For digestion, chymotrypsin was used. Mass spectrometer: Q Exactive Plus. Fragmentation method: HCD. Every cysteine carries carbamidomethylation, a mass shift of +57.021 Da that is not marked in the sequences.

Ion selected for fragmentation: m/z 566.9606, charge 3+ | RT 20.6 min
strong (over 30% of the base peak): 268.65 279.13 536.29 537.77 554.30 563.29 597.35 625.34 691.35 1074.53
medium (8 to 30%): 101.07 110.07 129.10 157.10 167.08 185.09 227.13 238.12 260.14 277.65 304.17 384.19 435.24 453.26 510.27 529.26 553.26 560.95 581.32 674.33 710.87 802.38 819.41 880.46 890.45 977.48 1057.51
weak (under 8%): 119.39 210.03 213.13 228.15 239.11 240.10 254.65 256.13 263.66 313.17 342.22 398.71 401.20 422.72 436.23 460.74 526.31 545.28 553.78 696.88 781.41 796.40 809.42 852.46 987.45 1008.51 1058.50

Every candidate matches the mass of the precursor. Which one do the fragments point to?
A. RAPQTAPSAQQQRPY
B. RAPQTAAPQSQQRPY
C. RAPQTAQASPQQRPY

Choice A, RAPQTAPSAQQQRPY. How many b and y ions match? 20 for A, 15 for B and 15 for C.

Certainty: 99%
Peak labels:
| m/z | ion |
|---|---|
| 625.34 | b(6) |
| 1074.53 | y(9) |
| 268.65 | b(5)-H2O^2 |
| 536.29 | b(5)-H2O |
| 554.30 | b(5) |
| 597.35 | a(6) |
| 537.77 | y(9)^2 |
| 279.13 | y(2) |
| 691.35 | y(5) |
| 563.29 | y(4) |
| 977.48 | y(8) |
| 819.41 | y(6) |
| 453.26 | b(4) |
| 304.17 | b(6)-H2O^2 |
| 435.24 | y(3) |
| 890.45 | y(7) |
| 529.26 | y(9)-NH3^2 |
| 1057.51 | y(9)-NH3 |
| 710.87 | b(13)^2 |
| 880.46 | b(9) |
| 185.09 | int. PS |
| 384.19 | int. PSAQ |
| 510.27 | int. QQRP |
| 277.65 | b(5)^2 |
| 238.12 | int. APS-H2O |
| 802.38 | y(6)-NH3 |
| 101.07 | imm. Q |
| 674.33 | y(5)-NH3 |
| 227.13 | b(4)^2 |
| 157.10 | int. PS-CO |
| 167.08 | int. PS-H2O |
| 809.42 | b(8) |
| 228.15 | b(2) |
| 526.31 | a(5) |
| 313.17 | b(6)^2 |
| 256.13 | int. APS |
| 1008.51 | b(10) |
| 436.23 | b(4)-NH3 |